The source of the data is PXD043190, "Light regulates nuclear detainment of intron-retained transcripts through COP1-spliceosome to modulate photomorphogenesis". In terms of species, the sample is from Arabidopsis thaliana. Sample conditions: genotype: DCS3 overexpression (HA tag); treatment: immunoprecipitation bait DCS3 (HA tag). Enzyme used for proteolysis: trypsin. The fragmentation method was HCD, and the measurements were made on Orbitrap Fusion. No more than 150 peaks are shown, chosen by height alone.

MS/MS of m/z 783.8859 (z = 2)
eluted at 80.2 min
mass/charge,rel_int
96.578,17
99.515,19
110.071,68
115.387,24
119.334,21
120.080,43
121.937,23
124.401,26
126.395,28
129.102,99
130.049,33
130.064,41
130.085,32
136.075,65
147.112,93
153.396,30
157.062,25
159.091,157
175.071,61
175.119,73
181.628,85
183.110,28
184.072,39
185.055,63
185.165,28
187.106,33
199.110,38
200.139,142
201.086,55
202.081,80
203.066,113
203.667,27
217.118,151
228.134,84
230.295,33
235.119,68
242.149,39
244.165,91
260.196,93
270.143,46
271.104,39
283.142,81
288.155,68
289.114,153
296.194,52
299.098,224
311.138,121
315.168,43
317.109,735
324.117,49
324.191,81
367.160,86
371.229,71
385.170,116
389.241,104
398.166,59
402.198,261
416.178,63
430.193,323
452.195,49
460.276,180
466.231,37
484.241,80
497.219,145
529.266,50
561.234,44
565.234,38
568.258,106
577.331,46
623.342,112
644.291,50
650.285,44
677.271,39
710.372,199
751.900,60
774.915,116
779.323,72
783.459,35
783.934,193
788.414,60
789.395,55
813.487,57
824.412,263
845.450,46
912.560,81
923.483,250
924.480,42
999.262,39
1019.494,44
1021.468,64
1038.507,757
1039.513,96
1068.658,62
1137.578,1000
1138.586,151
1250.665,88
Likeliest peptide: DSNIVDVNSYAELK
Chance of being right: 0.99
Chemical formula: C67H107N17O26; Monoisotopic mass: 1565.7573 Da; Cleavages seen: 12 of 13; Measured neutral mass: 1565.757 Da; Stretches of unproven order: D1-S2
Peak annotations: y1-H2O 129.102; y1-NH3 130.085; Imm-Y 136.075; y1 147.112; a2 175.071; int. SN-H2O 184.072; b2-H2O 185.055; int. NI-CO 200.139; int. AE 201.086; int. SN 202.081; b2 203.066; int. NI 228.134; y2 260.196; a3 289.114; b3-H2O 299.098; int. SNI 315.168; b3 317.109; y3-H2O 371.229; y3 389.241; a4 402.198; int. DVNS 416.178; b4 430.193; y4 460.276; b5 529.266; y5 623.342; b6 644.291; y6 710.372; y7 824.412; y8 923.483; y8 iso1 924.480; y9-NH3 1021.468; y9 1038.507; y9 iso1 1039.513; y10 1137.578; y10 iso1 1138.586; y11 1250.665